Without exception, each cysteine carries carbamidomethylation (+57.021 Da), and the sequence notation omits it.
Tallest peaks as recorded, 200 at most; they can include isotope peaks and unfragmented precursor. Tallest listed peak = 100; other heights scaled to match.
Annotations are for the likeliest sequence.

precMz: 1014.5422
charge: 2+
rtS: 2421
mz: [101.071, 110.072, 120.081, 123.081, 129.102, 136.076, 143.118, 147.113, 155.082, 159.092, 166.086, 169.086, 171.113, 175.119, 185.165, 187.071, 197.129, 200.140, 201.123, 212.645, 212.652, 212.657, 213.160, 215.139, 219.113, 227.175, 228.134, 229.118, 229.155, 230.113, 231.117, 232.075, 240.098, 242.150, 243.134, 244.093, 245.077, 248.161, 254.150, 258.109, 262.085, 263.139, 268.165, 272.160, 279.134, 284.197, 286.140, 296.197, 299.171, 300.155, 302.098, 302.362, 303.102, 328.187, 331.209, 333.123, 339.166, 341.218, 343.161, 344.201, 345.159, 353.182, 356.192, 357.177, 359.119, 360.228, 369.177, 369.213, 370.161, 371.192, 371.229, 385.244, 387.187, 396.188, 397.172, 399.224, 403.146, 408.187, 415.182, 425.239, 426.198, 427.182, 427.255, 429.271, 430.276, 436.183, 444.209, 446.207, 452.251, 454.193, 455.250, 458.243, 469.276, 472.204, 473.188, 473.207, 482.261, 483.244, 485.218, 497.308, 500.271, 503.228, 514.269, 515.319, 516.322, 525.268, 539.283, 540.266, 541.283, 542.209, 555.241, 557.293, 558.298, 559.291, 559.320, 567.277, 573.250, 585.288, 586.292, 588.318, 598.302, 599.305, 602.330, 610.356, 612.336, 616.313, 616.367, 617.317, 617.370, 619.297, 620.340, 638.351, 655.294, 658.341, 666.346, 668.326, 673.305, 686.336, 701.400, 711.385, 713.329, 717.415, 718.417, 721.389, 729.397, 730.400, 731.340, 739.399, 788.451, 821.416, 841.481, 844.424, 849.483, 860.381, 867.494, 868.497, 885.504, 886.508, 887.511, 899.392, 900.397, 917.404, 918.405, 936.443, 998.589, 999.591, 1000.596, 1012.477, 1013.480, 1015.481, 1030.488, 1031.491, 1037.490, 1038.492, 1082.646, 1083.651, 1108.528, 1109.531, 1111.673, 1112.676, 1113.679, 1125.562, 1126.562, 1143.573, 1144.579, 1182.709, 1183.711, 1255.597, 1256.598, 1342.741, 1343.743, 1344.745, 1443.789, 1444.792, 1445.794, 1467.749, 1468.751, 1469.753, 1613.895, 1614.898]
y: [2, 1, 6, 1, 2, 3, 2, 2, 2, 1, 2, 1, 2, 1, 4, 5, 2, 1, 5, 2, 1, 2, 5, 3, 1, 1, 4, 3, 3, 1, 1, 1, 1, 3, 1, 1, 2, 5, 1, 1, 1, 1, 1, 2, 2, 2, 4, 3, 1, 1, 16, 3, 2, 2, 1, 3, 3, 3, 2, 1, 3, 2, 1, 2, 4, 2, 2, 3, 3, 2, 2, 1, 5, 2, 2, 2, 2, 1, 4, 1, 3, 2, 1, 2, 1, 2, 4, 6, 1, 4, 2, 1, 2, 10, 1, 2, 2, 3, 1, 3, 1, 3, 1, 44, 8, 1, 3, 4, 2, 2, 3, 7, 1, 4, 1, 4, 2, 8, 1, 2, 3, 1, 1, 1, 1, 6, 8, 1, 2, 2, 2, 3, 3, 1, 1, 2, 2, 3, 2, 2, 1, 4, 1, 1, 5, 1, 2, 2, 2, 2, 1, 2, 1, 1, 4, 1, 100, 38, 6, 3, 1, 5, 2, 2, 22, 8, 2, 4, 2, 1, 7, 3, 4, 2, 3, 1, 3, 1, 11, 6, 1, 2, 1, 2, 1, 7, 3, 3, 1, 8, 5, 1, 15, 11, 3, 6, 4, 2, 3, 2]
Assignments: y1-H2O at 129.10 | internal-IG-CO at 143.12 | y1 at 147.11 | internal-PG at 155.08 | internal-IG at 171.11 | b2 at 187.07 | internal-IT-H2O at 197.13 | internal-DI-CO at 201.12 | internal-IT at 215.14 | internal-LI at 227.18 | internal-DI at 229.12 | internal-CA at 232.08 | internal-ED at 245.08 | y2 at 248.16 | internal-GIT-H2O at 254.15 | internal-TC at 262.09 | internal-PGI at 268.17 | internal-GIT at 272.16 | internal-IGI at 284.20 | internal-DIG at 286.14 | internal-TTP at 300.16 | b3 at 302.10 | b3 isotope at 303.10 | internal-TCA at 333.12 | internal-CAL at 345.16 | internal-TTPG at 357.18 | internal-TPGI at 369.21 | internal-PATT at 371.19 | internal-IGIT at 385.24 | a4 at 387.19 | b4-H2O at 397.17 | internal-DIGI at 399.22 | b4 at 415.18 | a5 at 444.21 | internal-ITCA at 446.21 | b5-H2O at 454.19 | internal-CALI at 458.24 | b5 at 472.20 | b5 isotope at 473.21 | y5-H2O at 497.31 | y5 at 515.32 | y5 isotope at 516.32 | internal-PATTPG at 525.27 | a6 at 557.29 | a6 isotope at 558.30 | b6-H2O at 567.28 | b6 at 585.29 | b6 isotope at 586.29 | y6 at 616.37 | y6 isotope at 617.37 | a7 at 658.34 | b7-H2O at 668.33 | b7 at 686.34 | y7 at 717.42 | y7 isotope at 718.42 | y8 at 788.45 | y9-H2O at 867.49 | y9-H2O isotope at 868.50 | y9 at 885.50 | y9 isotope at 886.51 | y9 2nd isotope at 887.51 | b9-H2O at 899.39 | b9-H2O isotope at 900.40 | b9 at 917.40 | b9 isotope at 918.41 | y10 at 998.59 | y10 isotope at 999.59 | y10 2nd isotope at 1000.60 | b10-H2O at 1012.48 | b10-H2O isotope at 1013.48 | b10 at 1030.49 | b10 isotope at 1031.49 | y11 at 1111.67 | y11 isotope at 1112.68 | y11 2nd isotope at 1113.68 | b11-H2O at 1125.56 | b11-H2O isotope at 1126.56 | b11 at 1143.57 | b11 isotope at 1144.58 | y12 at 1182.71 | y12 isotope at 1183.71 | y13 at 1342.74 | y13 isotope at 1343.74 | y13 2nd isotope at 1344.75 | y14 at 1443.79 | y14 isotope at 1444.79 | y14 2nd isotope at 1445.79 | y16 at 1613.90 | y16 isotope at 1614.90
Proposed sequence: GEDIGITCALIPATTPGITK
Match confidence: 0.99
Mods: only the fixed ones; Calculated mass: 2027.0609 Da; Precursor error: +4.4 ppm; Intensity explained: 69%; Backbone bonds with an ion: 16 of 19; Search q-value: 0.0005

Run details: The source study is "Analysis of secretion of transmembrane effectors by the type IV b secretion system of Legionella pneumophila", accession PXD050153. Species: Legionella pneumophila. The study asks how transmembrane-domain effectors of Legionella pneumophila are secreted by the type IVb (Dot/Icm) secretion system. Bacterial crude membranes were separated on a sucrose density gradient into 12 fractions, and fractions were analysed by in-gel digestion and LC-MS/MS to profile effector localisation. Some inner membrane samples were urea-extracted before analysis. Proteolysis was carried out with trypsin. Fragment spectra were generated by HCD and measured on Q Exactive.